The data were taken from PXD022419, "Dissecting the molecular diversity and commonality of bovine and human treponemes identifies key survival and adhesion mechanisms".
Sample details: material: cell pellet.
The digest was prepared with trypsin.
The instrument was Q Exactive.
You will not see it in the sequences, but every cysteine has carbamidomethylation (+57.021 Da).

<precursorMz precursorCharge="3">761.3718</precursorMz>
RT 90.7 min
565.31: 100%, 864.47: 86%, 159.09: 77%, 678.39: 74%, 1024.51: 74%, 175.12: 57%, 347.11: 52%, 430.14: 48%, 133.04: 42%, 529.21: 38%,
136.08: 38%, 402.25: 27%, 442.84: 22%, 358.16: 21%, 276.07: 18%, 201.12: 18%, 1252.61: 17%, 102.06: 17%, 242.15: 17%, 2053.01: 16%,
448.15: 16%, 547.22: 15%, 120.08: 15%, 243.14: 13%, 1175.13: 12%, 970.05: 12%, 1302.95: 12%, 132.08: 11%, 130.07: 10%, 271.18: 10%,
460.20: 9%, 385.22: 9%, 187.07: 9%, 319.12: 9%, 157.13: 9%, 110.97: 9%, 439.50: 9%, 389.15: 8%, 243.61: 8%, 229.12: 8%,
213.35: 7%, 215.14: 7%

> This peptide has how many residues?
19 residues.

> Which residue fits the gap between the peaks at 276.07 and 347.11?
The gap amounts to 71.04; the matching residue is alanine (A) at residue mass 71.04.

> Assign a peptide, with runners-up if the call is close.
CDATVIGALEDICWLYNIR (0.99)

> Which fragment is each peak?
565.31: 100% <y4>, 864.47: 86% <y6>, 159.09: 77% <W immonium>, 678.39: 74% <y5>, 1024.51: 74% <y7>, 175.12: 57% <y1>, 347.11: 52% <b3>, 430.14: 48% <b4-H2O>, 133.04: 42% <a1>, 529.21: 38% <b5-H2O>,
136.08: 38% <Y immonium>, 402.25: 27% <y3>, 442.84: 22% <unassigned>, 358.16: 21% <LED internal>, 276.07: 18% <b2>, 201.12: 18% <TV internal>, 1252.61: 17% <y9>, 102.06: 17% <E immonium>, 242.15: 17% <IGA internal>, 2053.01: 16% <unassigned>,
448.15: 16% <b4>, 547.22: 15% <b5>, 120.08: 15% <unassigned>, 243.14: 13% <LE internal>, 1175.13: 12% <unassigned>, 970.05: 12% <unassigned>, 1302.95: 12% <unassigned>, 132.08: 11% <unassigned>, 130.07: 10% <unassigned>, 271.18: 10% <y2-NH3>,
460.20: 9% <ICW internal>, 385.22: 9% <y3-NH3>, 187.07: 9% <DA internal>, 319.12: 9% <unassigned>, 157.13: 9% <unassigned>, 110.97: 9% <unassigned>, 439.50: 9% <unassigned>, 389.15: 8% <unassigned>, 243.61: 8% <unassigned>, 229.12: 8% <DI internal>,
213.35: 7% <unassigned>, 215.14: 7% <LE-CO internal>

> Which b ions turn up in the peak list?
b2, b3, b4 and b5.